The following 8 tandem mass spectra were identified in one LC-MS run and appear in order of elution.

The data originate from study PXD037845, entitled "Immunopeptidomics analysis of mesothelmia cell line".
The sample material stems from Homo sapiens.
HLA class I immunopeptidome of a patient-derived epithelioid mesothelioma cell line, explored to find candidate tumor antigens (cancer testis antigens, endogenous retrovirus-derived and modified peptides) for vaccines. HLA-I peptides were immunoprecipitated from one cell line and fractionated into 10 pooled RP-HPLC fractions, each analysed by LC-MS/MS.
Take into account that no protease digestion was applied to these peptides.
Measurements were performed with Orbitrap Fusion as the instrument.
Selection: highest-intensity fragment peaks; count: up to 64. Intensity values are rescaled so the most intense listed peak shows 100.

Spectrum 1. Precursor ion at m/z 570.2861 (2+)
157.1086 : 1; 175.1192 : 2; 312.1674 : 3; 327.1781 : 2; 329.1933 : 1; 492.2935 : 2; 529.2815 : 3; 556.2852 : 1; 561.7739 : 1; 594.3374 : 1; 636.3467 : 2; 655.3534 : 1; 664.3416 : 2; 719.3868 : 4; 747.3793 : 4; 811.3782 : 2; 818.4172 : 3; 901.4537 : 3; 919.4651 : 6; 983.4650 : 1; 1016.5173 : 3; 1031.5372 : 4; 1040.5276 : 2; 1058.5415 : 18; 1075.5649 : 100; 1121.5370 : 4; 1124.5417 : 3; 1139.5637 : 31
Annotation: 175.1192 y(1) +R, 329.1933 y(3) +PG, 983.4650 y(9), 664.3416 b(6), 811.3782 b(7) +M(ox), 157.1086 y(1)-H2O, 312.1674 y(3)-NH3, 556.2852 y(6)-CH4SO, 655.3534 y(7)-CH4SO, 818.4172 y(8)-CH4SO, 919.4651 y(9)-CH4SO, 747.3793 b(7)-CH4SO, 901.4537 b(9)-CH4SO, 636.3467 a(6), 561.7739 prec-NH3++, 1139.5637 prec
Likeliest peptide: RTYVGSM(ox)PGR
Posterior probability: 90%
Other candidates: n/a
Chemical formula: C47H78N16O15S; Protein match: Lon protease homolog 2, peroxisomal (LONP2, Q86WA8); Precursor neutral mass: 1138.558 Da

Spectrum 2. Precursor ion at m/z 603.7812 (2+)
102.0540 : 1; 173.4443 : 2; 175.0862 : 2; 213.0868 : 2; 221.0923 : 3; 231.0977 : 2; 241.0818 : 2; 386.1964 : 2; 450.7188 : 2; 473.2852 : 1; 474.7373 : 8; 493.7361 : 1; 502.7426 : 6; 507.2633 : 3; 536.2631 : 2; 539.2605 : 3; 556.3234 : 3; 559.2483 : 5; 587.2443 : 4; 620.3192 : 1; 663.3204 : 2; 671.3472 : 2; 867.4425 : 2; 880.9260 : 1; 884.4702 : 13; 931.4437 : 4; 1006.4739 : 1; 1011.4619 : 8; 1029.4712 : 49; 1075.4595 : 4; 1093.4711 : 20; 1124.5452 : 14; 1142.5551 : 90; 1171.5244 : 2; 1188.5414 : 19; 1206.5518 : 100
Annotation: 473.2852 y(4), 620.3192 y(5) +M(ox), 474.7373 y(8)++ +GRD, 539.2605 y(9)++ +E, 587.2443 b(5), 1075.4595 b(9), 556.3234 y(5)-CH4SO, 671.3472 y(6)-CH4SO, 884.4702 y(8)-CH4SO, 931.4437 y(8)-NH3, 507.2633 y(9)-CH4SO++, 241.0818 b(2)-H2O, 1011.4619 b(9)-CH4SO, 102.0540 a(1), 231.0977 a(2), 559.2483 a(5), 1206.5518 prec
Likeliest peptide: EEGRDM(ox)ANRI
Posterior probability: 90%
Other candidates: n/a
Chemical formula: C46H79N17O19S; Precursor neutral mass: 1205.548 Da

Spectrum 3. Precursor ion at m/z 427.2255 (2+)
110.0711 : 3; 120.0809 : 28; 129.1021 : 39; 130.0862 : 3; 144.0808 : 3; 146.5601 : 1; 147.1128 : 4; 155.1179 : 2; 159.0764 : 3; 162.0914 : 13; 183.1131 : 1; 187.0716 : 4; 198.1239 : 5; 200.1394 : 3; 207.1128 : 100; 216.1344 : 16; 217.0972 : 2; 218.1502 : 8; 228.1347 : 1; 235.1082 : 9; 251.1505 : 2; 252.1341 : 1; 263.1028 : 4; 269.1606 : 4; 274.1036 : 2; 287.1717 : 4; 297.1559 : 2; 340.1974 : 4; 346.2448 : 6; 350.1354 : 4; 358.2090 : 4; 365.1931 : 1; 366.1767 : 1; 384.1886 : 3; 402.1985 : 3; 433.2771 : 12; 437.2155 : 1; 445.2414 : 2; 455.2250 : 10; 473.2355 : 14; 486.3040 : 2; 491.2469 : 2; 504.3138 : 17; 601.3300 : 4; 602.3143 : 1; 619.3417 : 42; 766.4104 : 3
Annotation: 147.1128 y(1) +K, 218.1502 y(2) +A, 346.2448 y(3) +K, 433.2771 y(4) +S, 504.3138 y(5) +A, 619.3417 y(6) +D, 766.4104 y(7) +F, 235.1082 b(2) +SF, 350.1354 b(3) +D, 129.1021 y(1)-H2O, 130.0862 y(1)-NH3, 200.1394 y(2)-H2O, 486.3040 y(5)-H2O, 601.3300 y(6)-H2O, 602.3143 y(6)-NH3, 217.0972 b(2)-H2O, 207.1128 a(2), 159.0764 internal AS, 187.0716 internal DA, 198.1239 internal SK-H2O, 216.1344 internal SK, 263.1028 internal FD, 269.1606 internal ASK-H2O, 274.1036 internal DAS, 287.1717 internal ASK, 358.2090 internal ASKA, 402.1985 internal DASK, 120.0809 Imm-F
Likeliest peptide: SFDASKAK
Posterior probability: 99%
Other candidates: n/a
Chemical formula: C37H60N10O13; Protein match: Transmembrane protein 131 (TMEM131, Q92545); Precursor neutral mass: 852.436 Da

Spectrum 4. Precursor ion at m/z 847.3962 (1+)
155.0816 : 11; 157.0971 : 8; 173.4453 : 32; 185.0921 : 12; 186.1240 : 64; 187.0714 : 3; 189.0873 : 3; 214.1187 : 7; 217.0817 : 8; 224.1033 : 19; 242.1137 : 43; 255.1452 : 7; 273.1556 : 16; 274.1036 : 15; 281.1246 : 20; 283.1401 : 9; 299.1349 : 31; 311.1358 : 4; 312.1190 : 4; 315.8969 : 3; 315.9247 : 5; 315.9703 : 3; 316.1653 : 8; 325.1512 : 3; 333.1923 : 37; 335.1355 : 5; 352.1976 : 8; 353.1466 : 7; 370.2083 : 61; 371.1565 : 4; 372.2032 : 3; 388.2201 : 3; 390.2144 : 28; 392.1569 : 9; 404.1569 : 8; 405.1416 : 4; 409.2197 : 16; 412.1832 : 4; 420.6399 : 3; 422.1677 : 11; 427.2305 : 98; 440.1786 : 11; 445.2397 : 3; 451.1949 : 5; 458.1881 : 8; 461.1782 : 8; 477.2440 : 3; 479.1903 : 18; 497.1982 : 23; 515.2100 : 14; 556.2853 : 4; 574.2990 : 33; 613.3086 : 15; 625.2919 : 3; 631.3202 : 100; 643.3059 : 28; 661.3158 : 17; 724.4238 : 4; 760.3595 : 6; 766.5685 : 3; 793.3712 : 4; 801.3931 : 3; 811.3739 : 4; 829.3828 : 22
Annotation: 333.1923 y(2) +KW, 390.2144 y(3) +G, 477.2440 y(4) +S, 574.2990 y(5) +P, 631.3202 y(6) +G, 760.3595 y(7) +E, 217.0817 b(2) +SE, 274.1036 b(3) +G, 371.1565 b(4) +P, 458.1881 b(5) +S, 515.2100 b(6) +G, 643.3059 b(7) +K, 372.2032 y(3)-H2O, 556.2853 y(5)-H2O, 613.3086 y(6)-H2O, 353.1466 b(4)-H2O, 440.1786 b(5)-H2O, 497.1982 b(6)-H2O, 625.2919 b(7)-H2O, 189.0873 a(2), 829.3828 prec-H2O, 224.1033 internal GPS-H2O, 242.1137 internal GPS, 255.1452 internal SGK-H2O, 273.1556 internal SGK, 299.1349 internal GPSG, 370.2083 internal PSGK
Likeliest peptide: SEGPSGKW
Posterior probability: 99%
Other candidates: n/a
Chemical formula: C37H54N10O13; Protein match: Pecanex-like protein 3 (PCNX3, Q9H6A9); Precursor neutral mass: 846.389 Da

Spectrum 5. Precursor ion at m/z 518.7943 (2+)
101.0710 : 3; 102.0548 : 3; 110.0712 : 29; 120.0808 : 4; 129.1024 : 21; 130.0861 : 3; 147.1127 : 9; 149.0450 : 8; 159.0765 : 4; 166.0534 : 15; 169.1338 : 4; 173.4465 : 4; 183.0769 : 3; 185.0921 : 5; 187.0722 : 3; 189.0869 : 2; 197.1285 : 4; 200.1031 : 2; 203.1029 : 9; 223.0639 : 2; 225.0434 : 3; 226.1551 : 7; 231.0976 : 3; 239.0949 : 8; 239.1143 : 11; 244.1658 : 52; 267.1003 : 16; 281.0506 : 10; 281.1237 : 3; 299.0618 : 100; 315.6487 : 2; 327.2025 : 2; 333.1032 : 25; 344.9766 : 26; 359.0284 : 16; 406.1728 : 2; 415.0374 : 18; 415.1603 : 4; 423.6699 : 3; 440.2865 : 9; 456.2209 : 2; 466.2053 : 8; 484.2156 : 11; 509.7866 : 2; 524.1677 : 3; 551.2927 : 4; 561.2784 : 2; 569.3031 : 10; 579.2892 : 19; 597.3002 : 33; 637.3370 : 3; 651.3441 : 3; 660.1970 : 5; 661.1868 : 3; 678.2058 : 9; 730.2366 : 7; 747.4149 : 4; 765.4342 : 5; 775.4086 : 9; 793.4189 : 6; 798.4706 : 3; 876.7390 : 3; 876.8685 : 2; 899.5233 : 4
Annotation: 147.1127 y(1) +K, 244.1658 y(2) +P, 440.2865 y(4) +PV, 798.4706 y(8), 899.5233 y(9) +T, 239.1143 b(2) +HT, 484.2156 b(5) +SSA, 597.3002 b(6) +I, 793.4189 b(8) +PV, 129.1024 y(1)-H2O, 130.0861 y(1)-NH3, 226.1551 y(2)-H2O, 466.2053 b(5)-H2O, 579.2892 b(6)-H2O, 775.4086 b(8)-H2O, 456.2209 a(5), 569.3031 a(6), 509.7866 prec-H2O++, 110.0712 Imm-H
Likeliest peptide: HTSSAIPVPK
Posterior probability: 99%
Other candidates: n/a
Chemical formula: C46H77N13O14; Protein match: UV radiation resistance-associated gene protein (UVRAG, Q9P2Y5); Precursor neutral mass: 1035.574 Da

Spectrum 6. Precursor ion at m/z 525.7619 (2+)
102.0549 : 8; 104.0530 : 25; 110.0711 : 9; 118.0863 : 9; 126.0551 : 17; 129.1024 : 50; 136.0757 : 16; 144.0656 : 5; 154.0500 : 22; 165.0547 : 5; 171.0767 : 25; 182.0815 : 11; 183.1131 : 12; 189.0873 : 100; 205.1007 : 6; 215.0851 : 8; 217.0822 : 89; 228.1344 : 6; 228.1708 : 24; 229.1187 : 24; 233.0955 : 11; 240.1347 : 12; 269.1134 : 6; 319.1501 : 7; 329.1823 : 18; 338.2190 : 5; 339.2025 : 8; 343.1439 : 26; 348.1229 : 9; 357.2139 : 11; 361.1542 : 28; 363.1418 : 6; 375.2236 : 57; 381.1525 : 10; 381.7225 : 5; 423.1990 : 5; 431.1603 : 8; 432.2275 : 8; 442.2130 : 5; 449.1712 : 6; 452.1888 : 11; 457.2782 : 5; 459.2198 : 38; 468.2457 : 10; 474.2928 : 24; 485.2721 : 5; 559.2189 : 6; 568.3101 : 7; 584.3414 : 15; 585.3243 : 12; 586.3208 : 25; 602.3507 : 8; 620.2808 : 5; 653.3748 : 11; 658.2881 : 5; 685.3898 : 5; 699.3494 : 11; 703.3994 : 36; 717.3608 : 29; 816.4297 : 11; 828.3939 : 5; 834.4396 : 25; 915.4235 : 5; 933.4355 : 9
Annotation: 118.0863 y(1) +V, 375.2236 y(3) +KE, 474.2928 y(4) +V, 602.3507 y(5) +Q, 703.3994 y(6) +T, 834.4396 y(7) +M, 217.0822 b(2) +SE, 348.1229 b(3) +M, 449.1712 b(4) +T, 933.4355 b(8), 229.1187 y(2)-H2O, 357.2139 y(3)-H2O, 584.3414 y(5)-H2O, 585.3243 y(5)-NH3, 685.3898 y(6)-H2O, 816.4297 y(7)-H2O, 431.1603 b(4)-H2O, 559.2189 b(5)-H2O, 658.2881 b(6)-H2O, 915.4235 b(8)-H2O, 189.0873 a(2), 205.1007 internal MT-CO, 215.0851 internal MT-H2O, 228.1344 internal QV, 228.1708 internal VK, 233.0955 internal MT, 329.1823 internal TQV, 343.1439 internal MTQ-H2O, 361.1542 internal MTQ, 457.2782 internal TQVK, 485.2721 internal QVKE, 102.0549 Imm-E, 104.0530 Imm-M
Likeliest peptide: SEMTQVKEV
Posterior probability: 99%
Other candidates: n/a
Chemical formula: C43H75N11O17S; Protein match: Sulfite oxidase, mitochondrial (SUOX, P51687); Precursor neutral mass: 1049.509 Da

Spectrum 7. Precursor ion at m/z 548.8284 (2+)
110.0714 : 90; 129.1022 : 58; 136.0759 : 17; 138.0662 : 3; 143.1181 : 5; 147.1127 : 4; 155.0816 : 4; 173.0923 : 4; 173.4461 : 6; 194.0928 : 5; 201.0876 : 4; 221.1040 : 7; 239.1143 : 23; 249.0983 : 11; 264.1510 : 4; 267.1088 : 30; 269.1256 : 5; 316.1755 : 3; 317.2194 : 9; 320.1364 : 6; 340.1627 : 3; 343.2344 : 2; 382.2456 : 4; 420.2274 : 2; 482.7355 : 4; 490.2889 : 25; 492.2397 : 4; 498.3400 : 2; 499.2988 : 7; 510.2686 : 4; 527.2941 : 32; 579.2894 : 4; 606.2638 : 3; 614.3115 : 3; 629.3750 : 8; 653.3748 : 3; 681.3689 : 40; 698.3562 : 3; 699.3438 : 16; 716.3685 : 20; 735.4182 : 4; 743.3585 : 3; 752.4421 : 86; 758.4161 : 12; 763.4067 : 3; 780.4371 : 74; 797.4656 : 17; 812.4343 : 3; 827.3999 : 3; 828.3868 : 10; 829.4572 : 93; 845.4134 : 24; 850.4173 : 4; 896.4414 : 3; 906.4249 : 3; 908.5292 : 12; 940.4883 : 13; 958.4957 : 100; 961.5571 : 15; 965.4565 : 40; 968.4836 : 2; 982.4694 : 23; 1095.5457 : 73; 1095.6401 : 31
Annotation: 317.2194 y(3) +KAV, 527.2941 b(4), 681.3689 b(6) +PG, 780.4371 b(7) +V, 908.5292 b(8) +K, 490.2889 b(9)++ +A, 269.1256 b(2)-NH3, 510.2686 b(4)-NH3, 763.4067 b(7)-NH3, 961.5571 b(9)-H2O, 499.2988 a(4), 653.3748 a(6), 752.4421 a(7)
Likeliest peptide: RELQPGVKAV
Posterior probability: 99%
Other candidates: n/a
Chemical formula: C48H85N15O14; Protein match: E3 SUMO-protein ligase PIAS4 (PIAS4, Q8N2W9); Precursor neutral mass: 1095.642 Da
Another precursor seems to contribute: HEAERINNI/2 at m/z 548.28, with 267.1088 b(2), 629.3750 y(5), 758.4161 y(6), 829.4572 y(7), 850.4173 b(7), 958.4957 y(8)

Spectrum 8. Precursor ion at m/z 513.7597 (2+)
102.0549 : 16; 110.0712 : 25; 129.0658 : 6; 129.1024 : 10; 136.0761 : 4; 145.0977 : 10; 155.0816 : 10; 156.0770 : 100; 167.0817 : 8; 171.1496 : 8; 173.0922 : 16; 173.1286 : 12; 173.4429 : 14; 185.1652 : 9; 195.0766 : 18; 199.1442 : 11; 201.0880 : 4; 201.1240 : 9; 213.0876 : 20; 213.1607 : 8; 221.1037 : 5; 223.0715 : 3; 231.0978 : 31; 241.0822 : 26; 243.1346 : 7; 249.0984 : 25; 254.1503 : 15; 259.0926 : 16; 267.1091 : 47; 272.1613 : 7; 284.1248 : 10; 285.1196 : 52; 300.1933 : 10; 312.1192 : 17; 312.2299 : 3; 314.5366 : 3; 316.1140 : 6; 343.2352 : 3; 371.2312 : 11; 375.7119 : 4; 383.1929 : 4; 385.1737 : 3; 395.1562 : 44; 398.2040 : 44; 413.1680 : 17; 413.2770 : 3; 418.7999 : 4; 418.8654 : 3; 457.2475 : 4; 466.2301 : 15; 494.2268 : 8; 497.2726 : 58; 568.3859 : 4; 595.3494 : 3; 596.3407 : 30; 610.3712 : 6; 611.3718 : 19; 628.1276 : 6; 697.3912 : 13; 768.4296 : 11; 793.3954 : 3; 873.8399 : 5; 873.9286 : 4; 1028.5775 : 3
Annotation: 156.0770 y(1) +H, 285.1196 y(2) +E, 398.2040 y(3) +I, 497.2726 y(4) +V, 596.3407 y(5) +V, 697.3912 y(6) +T, 768.4296 y(7) +A, 259.0926 b(2) +EE, 267.1091 y(2)-H2O, 375.7119 y(7)-H2O++, 241.0822 b(2)-H2O, 312.1192 b(3)-H2O, 413.1680 b(4)-H2O, 102.0549 a(1), 231.0978 a(2), 145.0977 internal AT-CO, 155.0816 internal AT-H2O, 171.1496 internal VV-CO, 173.0922 internal AT, 173.1286 internal TV-CO, 185.1652 internal VI-CO, 199.1442 internal VV, 201.0880 internal EA, 201.1240 internal TV, 213.1607 internal VI, 243.1346 internal IE, 254.1503 internal ATV-H2O, 272.1613 internal ATV, 300.1933 internal TVV, 312.2299 internal VVI, 371.2312 internal ATVV, 413.2770 internal TVVI, 110.0712 Imm-H
Likeliest peptide: EEATVVIEH
Posterior probability: 99%
Other candidates: n/a
Chemical formula: C44H71N11O17; Protein match: Selenoprotein H (SELENOH, Q8IZQ5); Precursor neutral mass: 1025.505 Da